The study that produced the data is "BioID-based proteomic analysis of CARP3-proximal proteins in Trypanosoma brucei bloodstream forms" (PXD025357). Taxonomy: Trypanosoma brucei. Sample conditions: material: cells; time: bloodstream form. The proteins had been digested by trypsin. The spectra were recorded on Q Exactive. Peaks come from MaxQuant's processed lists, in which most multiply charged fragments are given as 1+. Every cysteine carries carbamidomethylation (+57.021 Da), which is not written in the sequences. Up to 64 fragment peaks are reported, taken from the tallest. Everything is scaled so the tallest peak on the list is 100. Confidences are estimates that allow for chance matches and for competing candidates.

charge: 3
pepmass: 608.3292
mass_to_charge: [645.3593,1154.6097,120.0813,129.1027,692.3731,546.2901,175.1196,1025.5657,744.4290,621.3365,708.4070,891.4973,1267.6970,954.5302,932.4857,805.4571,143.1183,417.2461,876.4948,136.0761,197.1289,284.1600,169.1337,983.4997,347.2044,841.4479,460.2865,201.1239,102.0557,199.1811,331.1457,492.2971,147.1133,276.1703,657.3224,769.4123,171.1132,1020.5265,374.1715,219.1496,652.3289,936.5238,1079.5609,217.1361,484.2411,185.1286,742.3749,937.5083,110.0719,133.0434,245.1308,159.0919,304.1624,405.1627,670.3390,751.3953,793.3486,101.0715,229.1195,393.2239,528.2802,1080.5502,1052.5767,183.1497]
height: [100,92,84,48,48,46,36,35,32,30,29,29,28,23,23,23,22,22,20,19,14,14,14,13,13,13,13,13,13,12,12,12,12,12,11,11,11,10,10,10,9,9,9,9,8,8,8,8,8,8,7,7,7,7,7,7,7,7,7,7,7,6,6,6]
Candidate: FKPVSPFEFVVELER
Posterior probability: 99%
Mods: none
Formula: C88H131N19O23
Theoretical neutral mass: 1821.9665 Da
Matched intensity: 38%
Protein's organism: Trypanosoma brucei
Neutral mass: 1821.966 Da
Order taken from the database: F1-K2, P3-E8
Annotated peaks: 645.36 = y5, 120.08 = immonium F, 546.29 = y4, 175.12 = y1, 744.43 = y6, 891.50 = y7, 932.49 = b8, 417.25 = y3, 284.16 = PVS internal, 102.06 = immonium E, 276.17 = b2, 657.32 = PVSPFE internal, 374.17 = PFE internal, 1079.56 = b9, 304.16 = y2, 393.22 = b7-18^2+, 528.28 = y4-18